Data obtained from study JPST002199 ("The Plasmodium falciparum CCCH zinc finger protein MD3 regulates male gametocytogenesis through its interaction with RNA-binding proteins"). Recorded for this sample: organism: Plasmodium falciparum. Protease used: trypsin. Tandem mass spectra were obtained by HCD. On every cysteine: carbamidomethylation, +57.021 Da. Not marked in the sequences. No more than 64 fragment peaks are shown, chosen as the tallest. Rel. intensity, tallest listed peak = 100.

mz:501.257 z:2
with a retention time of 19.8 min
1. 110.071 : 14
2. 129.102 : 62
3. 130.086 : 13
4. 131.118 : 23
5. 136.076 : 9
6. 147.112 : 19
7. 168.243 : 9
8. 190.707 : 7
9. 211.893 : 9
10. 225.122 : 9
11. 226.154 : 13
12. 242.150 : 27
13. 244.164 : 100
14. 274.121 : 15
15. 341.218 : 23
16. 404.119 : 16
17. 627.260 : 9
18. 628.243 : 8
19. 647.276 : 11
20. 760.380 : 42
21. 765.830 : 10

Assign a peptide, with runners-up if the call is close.
IQLCQDPK, high

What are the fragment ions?
  244.164 y2
  129.102 y1-H2O
  242.150 b2
  147.112 y1
  404.119 int CQD
  274.121 int LC
  130.086 y1-NH3
  226.154 y2-H2O
  647.276 y5
  225.122 b2-NH3

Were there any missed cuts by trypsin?
No, none.

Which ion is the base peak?
m/z 244.164, ion y2, the last 2 residues (PK), charge 1+.